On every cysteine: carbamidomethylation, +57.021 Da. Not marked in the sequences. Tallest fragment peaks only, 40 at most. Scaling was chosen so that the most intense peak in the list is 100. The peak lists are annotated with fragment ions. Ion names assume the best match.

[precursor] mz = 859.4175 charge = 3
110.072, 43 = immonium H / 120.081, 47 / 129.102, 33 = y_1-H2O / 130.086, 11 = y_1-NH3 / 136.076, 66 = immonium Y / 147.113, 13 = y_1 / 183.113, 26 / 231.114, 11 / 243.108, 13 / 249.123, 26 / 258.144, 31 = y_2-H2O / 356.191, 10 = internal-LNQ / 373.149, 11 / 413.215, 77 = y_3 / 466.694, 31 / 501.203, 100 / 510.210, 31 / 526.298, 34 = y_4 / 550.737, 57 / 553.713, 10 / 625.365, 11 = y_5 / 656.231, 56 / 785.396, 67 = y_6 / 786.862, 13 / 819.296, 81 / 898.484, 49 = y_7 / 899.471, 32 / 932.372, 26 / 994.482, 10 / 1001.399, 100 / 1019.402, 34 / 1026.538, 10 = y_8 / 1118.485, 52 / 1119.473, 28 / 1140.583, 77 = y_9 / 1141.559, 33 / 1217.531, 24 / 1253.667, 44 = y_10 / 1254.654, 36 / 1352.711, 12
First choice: (+42.01)-M(+15.99)PCAEDYLSVVLNQLCVLHEK 0.90
Precursor error: +7.2 ppm
Intensity explained: 39%
Backbone bonds with an ion: 9 of 20
Source protein: Albumin (ALB, P02768)
Protein positions: 470-490
Species: Homo sapiens
Order taken from the database: M1-V11, H19-E20

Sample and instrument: This one is from Homo sapiens. Recorded for this sample: material: cerebrospinal fluid; method: label-free nanoLC-MS/MS, Q Exactive DDA Top12. Fragmentation = HCD.